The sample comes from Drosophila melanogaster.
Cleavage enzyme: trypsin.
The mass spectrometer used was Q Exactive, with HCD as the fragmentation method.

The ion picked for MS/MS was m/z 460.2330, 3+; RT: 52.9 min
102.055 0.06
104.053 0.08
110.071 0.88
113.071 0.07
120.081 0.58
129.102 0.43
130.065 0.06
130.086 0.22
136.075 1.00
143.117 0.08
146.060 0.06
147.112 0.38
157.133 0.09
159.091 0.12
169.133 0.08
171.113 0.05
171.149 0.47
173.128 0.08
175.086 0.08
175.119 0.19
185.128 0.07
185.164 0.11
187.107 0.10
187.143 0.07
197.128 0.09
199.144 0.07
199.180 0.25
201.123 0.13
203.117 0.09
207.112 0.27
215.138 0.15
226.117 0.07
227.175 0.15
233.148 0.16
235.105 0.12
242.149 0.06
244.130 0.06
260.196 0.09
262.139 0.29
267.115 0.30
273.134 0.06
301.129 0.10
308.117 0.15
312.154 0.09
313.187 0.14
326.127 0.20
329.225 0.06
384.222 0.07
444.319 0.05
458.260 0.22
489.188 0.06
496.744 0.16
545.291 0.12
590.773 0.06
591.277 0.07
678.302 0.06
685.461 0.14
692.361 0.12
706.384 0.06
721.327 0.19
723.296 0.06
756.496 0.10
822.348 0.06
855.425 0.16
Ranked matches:
1. VVGMHYFSPVDK (0.99)
Elemental formula: C64H95N15O17S; Monoisotopic mass: 1377.6751 Da; Intensity explained: 62%; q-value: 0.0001; From protein: Trifunctional enzyme subunit alpha, mitochondrial (Mtpalpha, Q9V397); Organism: Drosophila melanogaster; Neutral mass: 1377.677 Da; Order not fixed by the main ion series: G3-M4, P9-V10
Fragment annotation: 104.053 is immonium M, 110.071 is immonium H, 120.081 is immonium F, 129.102 is y(1)-18, 130.086 is y(1)-17, 136.075 is immonium Y, 147.112 is y(1), 169.133 is internal PV-28, 171.149 is a(2), 197.128 is internal PV, 199.144 is b(2), 207.112 is internal FS-28, 235.105 is internal FS, 244.130 is y(2)-18, 262.139 is y(2), 273.134 is internal HY-28, 301.129 is internal HY, 312.154 is internal PVD, 326.127 is internal GMH, 458.260 is y(4), 489.188 is internal GMHY, 496.744 is y(8)^2, 545.291 is y(5), 590.773 is y(10)^2, 591.277 is y(10)^2+i, 692.361 is y(6), 855.425 is y(7)